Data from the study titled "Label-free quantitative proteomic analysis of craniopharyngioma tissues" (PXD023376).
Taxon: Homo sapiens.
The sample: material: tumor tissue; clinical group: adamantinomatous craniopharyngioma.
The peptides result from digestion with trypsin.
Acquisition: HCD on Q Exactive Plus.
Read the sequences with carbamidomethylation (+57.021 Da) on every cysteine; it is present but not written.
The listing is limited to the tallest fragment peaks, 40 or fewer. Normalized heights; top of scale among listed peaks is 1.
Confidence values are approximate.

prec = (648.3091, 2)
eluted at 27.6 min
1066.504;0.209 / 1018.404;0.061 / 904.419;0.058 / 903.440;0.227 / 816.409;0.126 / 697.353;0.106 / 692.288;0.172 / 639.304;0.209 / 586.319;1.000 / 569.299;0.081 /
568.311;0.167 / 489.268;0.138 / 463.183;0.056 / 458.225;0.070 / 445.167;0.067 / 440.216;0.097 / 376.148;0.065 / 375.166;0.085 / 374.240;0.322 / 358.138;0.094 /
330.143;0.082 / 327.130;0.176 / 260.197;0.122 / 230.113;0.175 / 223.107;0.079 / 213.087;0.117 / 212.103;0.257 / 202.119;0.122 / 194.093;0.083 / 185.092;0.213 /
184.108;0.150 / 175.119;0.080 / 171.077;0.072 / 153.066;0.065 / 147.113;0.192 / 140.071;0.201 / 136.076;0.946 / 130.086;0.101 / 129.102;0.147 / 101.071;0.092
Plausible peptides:
1. QTYSTEPN[Deamidated]NLK [leaning, 80%]
2. QTYSTEPNN[Deamidated]LK [doubtful, 20%]
Too few site-determining ions to place the modification firmly.
Taxon: Homo sapiens
Fragment matches for the first candidate: [(101.07, "a1"), (129.10, "y1-18"), (130.09, "y1-17"), (136.08, "immonium Y"), (147.11, "y1"), (202.12, "a2"), (212.10, "b2-18"), (213.09, "b2-17"), (230.11, "b2"), (260.20, "y2"), (327.13, "internal PN[Deamidated]N"), (374.24, "y3"), (375.17, "b3-18"), (376.15, "b3-17"), (440.22, "internal PN[Deamidated]NL"), (463.18, "b4-17"), (489.27, "y4"), (586.32, "y5"), (639.30, "precursor-18^2+"), (692.29, "b6-18"), (697.35, "y6-18"), (816.41, "y7"), (903.44, "y8"), (1018.40, "b9-18"), (1066.50, "y9")]